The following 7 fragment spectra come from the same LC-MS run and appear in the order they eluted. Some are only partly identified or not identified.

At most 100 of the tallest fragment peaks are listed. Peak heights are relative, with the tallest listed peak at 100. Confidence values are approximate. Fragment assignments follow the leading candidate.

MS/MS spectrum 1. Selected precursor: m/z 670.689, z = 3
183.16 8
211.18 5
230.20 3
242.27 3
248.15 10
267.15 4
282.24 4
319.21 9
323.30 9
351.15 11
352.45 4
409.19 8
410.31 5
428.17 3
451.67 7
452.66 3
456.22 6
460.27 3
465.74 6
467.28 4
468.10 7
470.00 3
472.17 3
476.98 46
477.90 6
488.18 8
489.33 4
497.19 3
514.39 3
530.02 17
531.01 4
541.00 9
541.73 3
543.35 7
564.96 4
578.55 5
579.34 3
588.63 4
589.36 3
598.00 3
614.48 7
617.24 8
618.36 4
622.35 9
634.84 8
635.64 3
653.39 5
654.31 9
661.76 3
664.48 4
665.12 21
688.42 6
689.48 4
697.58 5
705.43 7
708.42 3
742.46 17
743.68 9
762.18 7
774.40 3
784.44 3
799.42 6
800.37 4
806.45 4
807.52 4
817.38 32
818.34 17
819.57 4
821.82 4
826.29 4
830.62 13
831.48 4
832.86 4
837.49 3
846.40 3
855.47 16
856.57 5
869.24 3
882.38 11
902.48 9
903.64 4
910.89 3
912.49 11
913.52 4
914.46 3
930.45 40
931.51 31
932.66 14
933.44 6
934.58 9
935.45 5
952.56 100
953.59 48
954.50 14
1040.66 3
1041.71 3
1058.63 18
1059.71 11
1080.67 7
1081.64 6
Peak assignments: 248.15 -> y2 +TK, 319.21 -> y3 +A, 456.22 -> y4 +H, 543.35 -> y5 +S, 742.46 -> y7 +AQ, 855.47 -> y8 +L, 952.56 -> y9 +P, 476.98 -> y9++, 1080.67 -> y10 +K, 541.00 -> y10++, 830.62 -> y15++, 351.15 -> b3 +(fo)-KGH, 488.18 -> b4 +H, 617.24 -> b5 +E, 817.38 -> b7 +AE, 930.45 -> b8 +I, 1058.63 -> b9 +K, 530.02 -> b9++, 634.84 -> b11++ +PL, 846.40 -> b15++, 882.38 -> b16++ +A, 622.35 -> b17+++ +T, 230.20 -> y2-H2O, 654.31 -> y6-NH3, 912.49 -> b8-H2O, 902.48 -> a8, 818.34 -> b7 iso1, 856.57 -> y8 iso1, 953.59 -> y9 iso1, 1059.71 -> b9 iso1
Top candidate: (fo)-KGHHEAEIKPLAQSHATK - possible; alternatively (fo)-KGHHEAELKPLAQSHATK - possible

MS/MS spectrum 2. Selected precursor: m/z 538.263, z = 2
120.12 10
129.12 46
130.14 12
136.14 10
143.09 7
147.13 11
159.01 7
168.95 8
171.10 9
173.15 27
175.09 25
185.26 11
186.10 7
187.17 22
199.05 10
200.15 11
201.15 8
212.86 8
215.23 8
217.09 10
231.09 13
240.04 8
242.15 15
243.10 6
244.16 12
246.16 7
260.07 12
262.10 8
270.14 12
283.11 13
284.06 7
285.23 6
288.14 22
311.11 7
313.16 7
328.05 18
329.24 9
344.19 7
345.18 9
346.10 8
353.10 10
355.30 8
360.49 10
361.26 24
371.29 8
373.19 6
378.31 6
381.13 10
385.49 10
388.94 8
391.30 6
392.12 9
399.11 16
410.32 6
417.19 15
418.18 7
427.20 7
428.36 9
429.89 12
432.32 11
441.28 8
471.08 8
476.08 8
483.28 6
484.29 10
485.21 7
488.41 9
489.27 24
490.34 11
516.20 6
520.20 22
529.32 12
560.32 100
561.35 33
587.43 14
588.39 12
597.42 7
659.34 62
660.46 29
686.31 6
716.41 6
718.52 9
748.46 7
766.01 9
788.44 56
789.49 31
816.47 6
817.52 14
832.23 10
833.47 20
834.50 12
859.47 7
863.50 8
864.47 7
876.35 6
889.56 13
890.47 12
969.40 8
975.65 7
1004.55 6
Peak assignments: 175.09 -> y1 +R, 361.26 -> y2 +W, 489.27 -> y3 +Q, 560.32 -> y4 +A, 659.34 -> y5 +V, 788.44 -> y6 +E, 889.56 -> y7 +T, 1004.55 -> y8 +N(deam), 187.17 -> b2 +AN(deam), 288.14 -> b3 +T, 417.19 -> b4 +E, 516.20 -> b5 +V, 587.43 -> b6 +A, 344.19 -> y2-NH3, 270.14 -> b3-H2O, 399.11 -> b4-H2O, 260.07 -> a3, 529.32 -> parent-H2O++, 490.34 -> y3 iso1, 561.35 -> y4 iso1, 660.46 -> y5 iso1, 789.49 -> y6 iso1
Top candidate: AN(deam)TEVAQWR - confident
PTMs: deamidation on N2; Monoisotopic mass: 1074.5094 Da; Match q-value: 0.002; Organism: Homo sapiens

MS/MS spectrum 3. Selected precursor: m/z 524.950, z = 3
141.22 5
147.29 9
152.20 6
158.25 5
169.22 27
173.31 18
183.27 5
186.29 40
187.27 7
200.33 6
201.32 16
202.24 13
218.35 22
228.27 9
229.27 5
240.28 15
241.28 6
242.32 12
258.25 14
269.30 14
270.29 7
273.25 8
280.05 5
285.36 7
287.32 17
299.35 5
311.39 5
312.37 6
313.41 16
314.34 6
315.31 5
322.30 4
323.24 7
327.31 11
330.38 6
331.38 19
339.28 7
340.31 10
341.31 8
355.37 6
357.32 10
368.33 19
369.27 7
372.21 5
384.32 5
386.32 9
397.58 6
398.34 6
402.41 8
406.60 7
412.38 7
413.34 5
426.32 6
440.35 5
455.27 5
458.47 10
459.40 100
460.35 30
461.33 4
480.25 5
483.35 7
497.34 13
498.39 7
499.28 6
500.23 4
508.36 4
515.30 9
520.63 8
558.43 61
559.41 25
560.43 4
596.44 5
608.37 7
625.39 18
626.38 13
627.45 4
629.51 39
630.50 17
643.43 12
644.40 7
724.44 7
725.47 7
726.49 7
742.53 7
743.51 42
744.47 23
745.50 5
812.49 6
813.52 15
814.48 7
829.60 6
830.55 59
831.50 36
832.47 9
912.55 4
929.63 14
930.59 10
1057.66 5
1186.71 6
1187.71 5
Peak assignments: 147.29 -> y1 +K, 218.35 -> y2 +A, 331.38 -> y3 +L, 402.41 -> y4 +A, 459.40 -> y5 +G, 558.43 -> y6 +V, 629.51 -> y7 +A, 743.51 -> y8 +N, 830.55 -> y9 +S, 929.63 -> y10 +V, 1057.66 -> y11 +Q, 1186.71 -> y12 +E, 186.29 -> b2 +GQ, 287.32 -> b3 +T, 386.32 -> b4 +V, 515.30 -> b5 +E, 258.25 -> b5++, 742.53 -> b7 +QV, 829.60 -> b8 +S, 201.32 -> y2-NH3, 384.32 -> y4-H2O, 813.52 -> y9-NH3, 169.22 -> b2-NH3, 269.30 -> b3-H2O, 368.33 -> b4-H2O, 497.34 -> b5-H2O, 625.39 -> b6-H2O, 724.44 -> b7-H2O, 158.25 -> a2, 313.41 -> y3-H2O or b6-H2O++, 643.43 -> b6 or y13++, 460.35 -> y5 iso1, 559.41 -> y6 iso1, 630.50 -> y7 iso1, 744.47 -> y8 iso1, 814.48 -> y9-NH3 iso1, 831.50 -> y9 iso1, 930.59 -> y10 iso1, 1187.71 -> y12 iso1
Top candidate: GQTVEQVSNAVGALAK picked at isotope +1 - probable
PTMs: none; Monoisotopic mass: 1570.8315 Da; Organism: Homo sapiens

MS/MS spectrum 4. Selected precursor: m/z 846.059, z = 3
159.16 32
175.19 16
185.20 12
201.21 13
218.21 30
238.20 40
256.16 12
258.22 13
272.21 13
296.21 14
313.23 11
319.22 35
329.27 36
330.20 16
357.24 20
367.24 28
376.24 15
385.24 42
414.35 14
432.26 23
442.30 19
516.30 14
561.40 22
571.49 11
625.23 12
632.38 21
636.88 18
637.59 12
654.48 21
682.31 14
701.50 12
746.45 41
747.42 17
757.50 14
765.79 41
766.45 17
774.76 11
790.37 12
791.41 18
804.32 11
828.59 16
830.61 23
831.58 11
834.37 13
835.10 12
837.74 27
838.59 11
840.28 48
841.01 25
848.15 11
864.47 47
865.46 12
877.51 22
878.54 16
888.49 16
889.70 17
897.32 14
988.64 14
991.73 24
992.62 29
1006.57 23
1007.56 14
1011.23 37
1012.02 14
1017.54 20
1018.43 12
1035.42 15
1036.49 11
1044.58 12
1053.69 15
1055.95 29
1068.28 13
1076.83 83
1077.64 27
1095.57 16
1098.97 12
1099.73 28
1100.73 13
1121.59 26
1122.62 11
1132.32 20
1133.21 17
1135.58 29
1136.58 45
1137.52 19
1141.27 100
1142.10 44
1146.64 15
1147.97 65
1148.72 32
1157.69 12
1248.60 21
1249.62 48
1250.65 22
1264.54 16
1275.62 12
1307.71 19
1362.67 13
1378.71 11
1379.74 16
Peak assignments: 218.21 -> y2 +AK, 319.22 -> y3 +T, 432.26 -> y4 +L, 561.40 -> y5 +E, 632.38 -> y6 +A, 746.45 -> y7 +N, 877.51 -> y8 +M, 1006.57 -> y9 +E, 1135.58 -> y10 +E, 1264.54 -> y11 +E, 889.70 -> y15++, 1011.23 -> y17++ +NE, 1076.83 -> y18++ +M, 1141.27 -> y19++ +E, 256.16 -> b2 +(fo)-VK, 385.24 -> b3 +E, 516.30 -> b4 +M, 1157.69 -> b9, 636.88 -> b10++ +D, 701.50 -> b11++ +E, 765.79 -> b12++ +E, 830.61 -> b13++ +E, 988.64 -> b16++ +MNA, 201.21 -> y2-NH3, 414.35 -> y4-H2O, 238.20 -> b2-H2O, 367.24 -> b3-H2O, 357.24 -> a3, 840.28 -> parent-H2O+++, 747.42 -> y7 iso1, 878.54 -> y8 iso1, 1007.56 -> y9 iso1
Top candidate: (fo)-VKEMNERLEDEEEMNAELTAK - probable
PTMs: formylation on the N-terminus; Monoisotopic mass: 2535.1469 Da; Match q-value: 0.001

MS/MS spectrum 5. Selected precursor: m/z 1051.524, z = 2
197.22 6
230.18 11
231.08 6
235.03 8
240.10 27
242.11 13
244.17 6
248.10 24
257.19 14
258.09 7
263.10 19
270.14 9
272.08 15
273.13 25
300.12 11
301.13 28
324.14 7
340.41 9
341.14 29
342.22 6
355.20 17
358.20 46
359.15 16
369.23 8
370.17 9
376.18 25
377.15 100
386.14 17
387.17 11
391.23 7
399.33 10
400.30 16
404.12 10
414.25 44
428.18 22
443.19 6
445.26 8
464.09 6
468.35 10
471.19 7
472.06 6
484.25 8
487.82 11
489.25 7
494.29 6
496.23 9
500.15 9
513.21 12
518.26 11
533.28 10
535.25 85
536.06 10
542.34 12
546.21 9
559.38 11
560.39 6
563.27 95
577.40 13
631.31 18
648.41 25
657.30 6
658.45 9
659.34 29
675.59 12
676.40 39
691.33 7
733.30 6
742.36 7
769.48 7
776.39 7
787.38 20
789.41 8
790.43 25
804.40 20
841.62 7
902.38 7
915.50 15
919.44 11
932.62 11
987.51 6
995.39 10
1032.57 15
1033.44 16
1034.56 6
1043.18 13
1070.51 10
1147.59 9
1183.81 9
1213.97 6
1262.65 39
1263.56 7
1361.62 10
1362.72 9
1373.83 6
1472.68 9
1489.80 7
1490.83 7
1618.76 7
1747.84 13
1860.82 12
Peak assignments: 404.12 -> y3 +QEK, 533.28 -> y4 +E, 733.30 -> y6 +SL, 790.43 -> y7 +G, 919.44 -> y8 +E, 1032.57 -> y9 +L, 1147.59 -> y10 +D, 1262.65 -> y11 +D, 1361.62 -> y12 +V, 1489.80 -> y13 +Q, 1618.76 -> y14 +Q(deam), 1747.84 -> y15 +E, 1860.82 -> y16 +L, 242.11 -> b2 +IK, 355.20 -> b3 +L, 484.25 -> b4 +E, 1070.51 -> b9, 1183.81 -> b10 +L, 386.14 -> y3-H2O, 902.38 -> y8-NH3, 1472.68 -> y13-NH3, 676.40 -> b12-H2O++, 1263.56 -> y11 iso1, 1362.72 -> y12 iso1, 1490.83 -> y13 iso1
Top candidate: IKLEQ(deam)QVDDLEGSLEQEK - likely; alternatively IKLEQQ(deam)VDDLEGSLEQEK - unlikely

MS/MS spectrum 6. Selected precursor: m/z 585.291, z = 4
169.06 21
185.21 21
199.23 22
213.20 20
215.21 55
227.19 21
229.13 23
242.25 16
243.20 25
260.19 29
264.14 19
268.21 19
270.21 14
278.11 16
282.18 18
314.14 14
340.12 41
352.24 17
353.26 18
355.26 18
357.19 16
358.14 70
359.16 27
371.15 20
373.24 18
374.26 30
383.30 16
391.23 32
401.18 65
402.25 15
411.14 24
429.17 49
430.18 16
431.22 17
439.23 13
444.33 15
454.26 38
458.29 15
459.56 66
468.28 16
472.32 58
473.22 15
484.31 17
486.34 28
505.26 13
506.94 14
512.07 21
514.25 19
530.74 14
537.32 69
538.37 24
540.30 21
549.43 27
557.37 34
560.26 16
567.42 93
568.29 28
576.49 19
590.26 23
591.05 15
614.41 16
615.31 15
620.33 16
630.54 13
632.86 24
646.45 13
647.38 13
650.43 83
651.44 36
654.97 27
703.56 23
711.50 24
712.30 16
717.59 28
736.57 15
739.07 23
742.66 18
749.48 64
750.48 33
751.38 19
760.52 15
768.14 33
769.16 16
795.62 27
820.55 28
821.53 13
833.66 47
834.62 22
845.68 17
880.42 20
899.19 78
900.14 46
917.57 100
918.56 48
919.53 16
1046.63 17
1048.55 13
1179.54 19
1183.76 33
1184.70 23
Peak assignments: 260.19 -> y2 +LK, 374.26 -> y3 +N, 537.32 -> y4 +Y, 650.43 -> y5 +L, 749.48 -> y6 +V, 820.55 -> y7 +A, 917.57 -> y8 +P, 459.56 -> y8++, 1046.63 -> y9 +E, 1183.76 -> y10 +H, 717.59 -> y12++ +HL, 768.14 -> y13++ +T, 833.66 -> y14++ +M, 899.19 -> y15++ +M, 1048.55 -> y18++ +D(-h2o)MA, 243.20 -> b2 +IE, 340.12 -> b3 +D(-h2o), 711.50 -> b12++, 795.62 -> b14++ +PA, 242.25 -> y2-H2O, 357.19 -> y3-NH3, 215.21 -> a2, 514.25 -> a5, 538.37 -> y4 iso1, 651.44 -> y5 iso1, 750.48 -> y6 iso1, 821.53 -> y7 iso1, 918.56 -> y8 iso1, 1184.70 -> y10 iso1
Top candidate: IED(-h2o)MAMMTHLHEPAVLYNLK - possible; alternatively IEDMAMMT(-h2o)HLHEPAVLYNLK - unlikely

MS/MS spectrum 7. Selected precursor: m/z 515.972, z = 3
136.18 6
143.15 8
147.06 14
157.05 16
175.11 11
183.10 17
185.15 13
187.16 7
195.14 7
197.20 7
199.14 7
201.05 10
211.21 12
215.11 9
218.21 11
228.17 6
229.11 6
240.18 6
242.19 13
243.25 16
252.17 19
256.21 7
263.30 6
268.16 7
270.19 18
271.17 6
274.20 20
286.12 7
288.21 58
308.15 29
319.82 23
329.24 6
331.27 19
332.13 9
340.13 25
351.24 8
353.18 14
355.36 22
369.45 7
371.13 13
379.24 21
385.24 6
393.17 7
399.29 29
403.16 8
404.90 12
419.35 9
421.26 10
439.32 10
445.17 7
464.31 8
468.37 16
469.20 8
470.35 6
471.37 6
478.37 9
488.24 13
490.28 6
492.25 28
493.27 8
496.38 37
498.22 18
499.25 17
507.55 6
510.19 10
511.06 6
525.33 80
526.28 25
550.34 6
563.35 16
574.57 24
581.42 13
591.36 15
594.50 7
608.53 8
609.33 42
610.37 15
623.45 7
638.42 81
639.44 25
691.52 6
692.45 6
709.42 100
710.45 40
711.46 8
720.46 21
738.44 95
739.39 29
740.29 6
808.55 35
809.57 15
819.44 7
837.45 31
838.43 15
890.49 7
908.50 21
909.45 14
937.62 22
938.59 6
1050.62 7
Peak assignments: 147.06 -> y1 +K, 218.21 -> y2 +A, 331.27 -> y3 +L, 468.37 -> y4 +H, 525.33 -> y5 +G, 263.30 -> y5++, 638.42 -> y6 +L, 319.82 -> y6++, 709.42 -> y7 +A, 355.36 -> y7++, 808.55 -> y8 +V, 404.90 -> y8++, 937.62 -> y9 +E, 1050.62 -> y10 +L, 574.57 -> y11++ +P, 157.05 -> b1 +(fo)-K, 270.19 -> b2 +I, 399.29 -> b3 +E, 496.38 -> b4 +P, 609.33 -> b5 +L, 738.44 -> b6 +E, 837.45 -> b7 +V, 419.35 -> b7++, 908.50 -> b8 +A, 608.53 -> b11++ +LGH, 252.17 -> b2-H2O, 591.36 -> b5-H2O, 720.46 -> b6-H2O, 819.44 -> b7-H2O, 890.49 -> b8-H2O, 242.19 -> a2, 581.42 -> a5, 510.19 -> parent-H2O+++, 526.28 -> y5 iso1, 610.37 -> b5 iso1, 639.44 -> y6 iso1, 710.45 -> y7 iso1, 739.39 -> b6 iso1, 809.57 -> y8 iso1, 838.43 -> b7 iso1, 909.45 -> b8 iso1, 938.59 -> y9 iso1
Top candidate: (fo)-KIEPLEVALGHLAK - probable
PTMs: formylation on the N-terminus; Monoisotopic mass: 1544.8926 Da; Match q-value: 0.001; Organism: Homo sapiens

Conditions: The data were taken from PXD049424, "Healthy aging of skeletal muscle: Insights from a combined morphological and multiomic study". Species of origin: Homo sapiens. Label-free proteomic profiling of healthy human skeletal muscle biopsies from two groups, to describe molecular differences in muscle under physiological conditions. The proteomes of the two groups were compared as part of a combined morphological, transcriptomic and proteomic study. Cryosections lysed in SDS buffer with sonication, reduced (TCEP), alkylated (IAA), S-Trap trypsin digestion; nano-LC C18 120 min gradient, DIA acquisition on Orbitrap with iRT standards; MaxQuant library-based LFQ. Recorded for this sample: material: skeletal muscle biopsy; clinical group: healthy (no neuromuscular disorder); extract: whole tissue protein lysate, tryptic digest. Protein cleavage by trypsin. Setup: Orbitrap Fusion Lumos, HCD. Fragments were measured at unit resolution, so match them within 0.5 m/z.